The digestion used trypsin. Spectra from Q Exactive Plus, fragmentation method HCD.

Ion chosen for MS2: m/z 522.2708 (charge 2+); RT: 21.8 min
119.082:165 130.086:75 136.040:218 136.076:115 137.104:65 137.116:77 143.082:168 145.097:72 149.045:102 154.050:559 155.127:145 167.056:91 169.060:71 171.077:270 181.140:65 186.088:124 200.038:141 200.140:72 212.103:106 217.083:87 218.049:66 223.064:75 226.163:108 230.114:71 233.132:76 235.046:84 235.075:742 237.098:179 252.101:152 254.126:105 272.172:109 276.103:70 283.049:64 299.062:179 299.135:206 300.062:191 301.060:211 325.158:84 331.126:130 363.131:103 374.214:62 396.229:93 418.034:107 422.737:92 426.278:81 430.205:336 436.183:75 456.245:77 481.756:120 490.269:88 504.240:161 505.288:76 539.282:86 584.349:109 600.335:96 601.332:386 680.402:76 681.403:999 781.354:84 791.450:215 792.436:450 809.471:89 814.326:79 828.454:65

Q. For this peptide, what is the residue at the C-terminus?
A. Lysine [K].

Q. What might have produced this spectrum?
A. SM(+15.99)QPGTSLAK(+8.01), probability 0.99

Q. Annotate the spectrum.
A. y(1)-H2O+ = 137.12, y(1)+ = 155.13, b(2)-CH4SO+ = 171.08, y(2)+ = 226.16, b(2)+ = 235.08, b(3)-CH4SO+ = 299.14, b(3)+ = 363.13, y(8)-H2O++ = 396.23, y(4)+ = 426.28, internal-PGTSL = 456.25, p-CH4SO++ = 490.27, y(6)+ = 584.35, y(7)+ = 681.40, y(8)-H2O+ = 791.45, y(8)-NH3+ = 792.44, y(8)+ = 809.47